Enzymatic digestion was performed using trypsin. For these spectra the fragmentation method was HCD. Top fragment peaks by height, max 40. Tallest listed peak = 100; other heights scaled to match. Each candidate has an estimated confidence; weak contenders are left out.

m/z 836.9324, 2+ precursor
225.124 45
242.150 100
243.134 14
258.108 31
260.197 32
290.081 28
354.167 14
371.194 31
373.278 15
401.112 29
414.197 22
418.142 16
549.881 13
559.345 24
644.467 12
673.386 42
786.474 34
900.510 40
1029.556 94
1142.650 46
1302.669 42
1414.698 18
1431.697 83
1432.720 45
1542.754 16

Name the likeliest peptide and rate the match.
#1 IQEC[Carbamidomethyl]IENINGEIIK (99%)

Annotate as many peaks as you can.
* 242.150 = b2
* 1029.556 = y9
* 1431.697 = y12
* 1142.650 = y10
* 225.124 = b2-NH3
* 673.386 = y6
* 1302.669 = y11
* 900.510 = y8
* 786.474 = y7
* 260.197 = y2
* 371.194 = b3
* 258.108 = int QE
* 290.081 = int EC[Carbamidomethyl]
* 559.345 = y5
* 414.197 = int INGE
* 1414.698 = y12-NH3
* 1542.754 = y13-NH3
* 418.142 = int QEC[Carbamidomethyl]
* 373.278 = y3
* 354.167 = b3-NH3
* 243.134 = int IE